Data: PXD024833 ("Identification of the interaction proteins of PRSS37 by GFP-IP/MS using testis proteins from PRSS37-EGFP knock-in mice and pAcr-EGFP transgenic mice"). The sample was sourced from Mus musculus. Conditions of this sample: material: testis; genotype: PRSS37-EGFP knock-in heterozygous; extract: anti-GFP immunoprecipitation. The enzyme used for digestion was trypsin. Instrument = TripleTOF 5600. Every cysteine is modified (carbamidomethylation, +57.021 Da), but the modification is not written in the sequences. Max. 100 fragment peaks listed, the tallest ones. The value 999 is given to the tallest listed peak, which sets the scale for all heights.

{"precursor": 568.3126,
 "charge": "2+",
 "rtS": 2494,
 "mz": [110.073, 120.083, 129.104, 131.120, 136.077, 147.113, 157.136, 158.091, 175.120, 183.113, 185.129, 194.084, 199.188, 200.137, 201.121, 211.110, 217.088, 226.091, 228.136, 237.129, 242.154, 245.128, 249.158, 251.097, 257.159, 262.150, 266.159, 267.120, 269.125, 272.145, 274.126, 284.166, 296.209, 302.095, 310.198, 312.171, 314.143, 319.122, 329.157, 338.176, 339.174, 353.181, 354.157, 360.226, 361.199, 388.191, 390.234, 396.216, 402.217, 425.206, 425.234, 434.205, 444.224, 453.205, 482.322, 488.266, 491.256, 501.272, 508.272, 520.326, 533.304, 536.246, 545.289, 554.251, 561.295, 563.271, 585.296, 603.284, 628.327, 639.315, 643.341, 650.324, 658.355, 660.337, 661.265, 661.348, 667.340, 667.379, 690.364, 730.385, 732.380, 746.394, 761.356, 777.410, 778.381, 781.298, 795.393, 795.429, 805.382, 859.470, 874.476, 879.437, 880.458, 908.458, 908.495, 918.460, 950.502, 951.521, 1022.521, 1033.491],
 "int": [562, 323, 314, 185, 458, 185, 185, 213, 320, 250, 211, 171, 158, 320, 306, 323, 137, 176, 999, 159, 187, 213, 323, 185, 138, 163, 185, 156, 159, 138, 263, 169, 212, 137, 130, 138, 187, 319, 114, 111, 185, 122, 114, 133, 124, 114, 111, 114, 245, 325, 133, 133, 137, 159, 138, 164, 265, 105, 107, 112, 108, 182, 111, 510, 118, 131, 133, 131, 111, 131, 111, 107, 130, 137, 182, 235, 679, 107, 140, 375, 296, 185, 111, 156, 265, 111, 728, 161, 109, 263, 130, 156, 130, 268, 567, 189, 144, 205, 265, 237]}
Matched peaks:
| m/z | ion |
|---|---|
| 175.12 | y1 |
| 262.15 | y2 |
| 425.21 | y3 |
| 554.25 | y4 |
| 667.34 | y5 |
| 795.39 | y6 |
| 908.50 | y7 |
| 1022.52 | y8 |
| 228.14 | b2 |
| 874.48 | b7 |
| 158.09 | y1-NH3 |
| 245.13 | y2-NH3 |
| 536.25 | y4-H2O |
| 650.32 | y5-NH3 |
| 778.38 | y6-NH3 |
| 211.11 | b2-NH3 |
| 200.14 | a2 |
| 136.08 | immonium Y |
Call: LNIQLEYSR (prob. 0.99)
Modified residues: none; Chemical formula: C50H82N14O16; Monoisotopic mass: 1134.6033 Da; Intensity explained: 32%; From protein: Structural maintenance of chromosomes protein 1B (Smc1b, Q920F6); Position in protein: 817-825